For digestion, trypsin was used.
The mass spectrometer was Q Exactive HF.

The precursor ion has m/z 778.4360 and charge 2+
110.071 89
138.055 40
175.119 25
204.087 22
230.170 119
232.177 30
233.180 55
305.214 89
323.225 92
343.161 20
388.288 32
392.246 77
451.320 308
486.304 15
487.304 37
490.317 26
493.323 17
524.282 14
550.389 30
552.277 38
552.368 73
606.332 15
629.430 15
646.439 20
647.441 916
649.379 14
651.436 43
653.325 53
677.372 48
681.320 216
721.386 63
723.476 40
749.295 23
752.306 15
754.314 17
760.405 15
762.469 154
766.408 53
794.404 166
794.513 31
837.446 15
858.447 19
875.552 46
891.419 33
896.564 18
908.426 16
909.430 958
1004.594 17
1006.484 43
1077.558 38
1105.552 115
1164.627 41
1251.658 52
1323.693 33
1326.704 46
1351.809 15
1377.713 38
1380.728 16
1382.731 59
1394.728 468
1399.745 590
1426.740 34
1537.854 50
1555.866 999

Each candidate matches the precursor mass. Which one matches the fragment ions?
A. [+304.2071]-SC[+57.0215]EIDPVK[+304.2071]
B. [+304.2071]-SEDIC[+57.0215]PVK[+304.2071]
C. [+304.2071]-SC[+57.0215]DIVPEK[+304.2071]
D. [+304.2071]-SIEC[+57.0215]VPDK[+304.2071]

The peptide is [+304.2071]-SC[+57.0215]EIDPVK[+304.2071] (A). Matching b and y ions: 14 for A, 8 for B, 6 for C and 6 for D.

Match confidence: confident
Annotated peaks: {"451.320": "y1+", "550.389": "y2+", "647.441": "y3+", "762.469": "y4+", "875.552": "y5+", "1004.594": "y6+", "1164.627": "y7+", "392.246": "b1+", "552.277": "b2+", "681.320": "b3+", "794.404": "b4+", "909.430": "b5+", "1006.484": "b6+", "1105.552": "b7+", "629.430": "y3-H2O+", "891.419": "b5-H2O+", "524.282": "a2+", "653.325": "a3+", "766.408": "a4+", "1077.558": "a7+", "1555.866": "precursor+", "305.214": "whole tag"}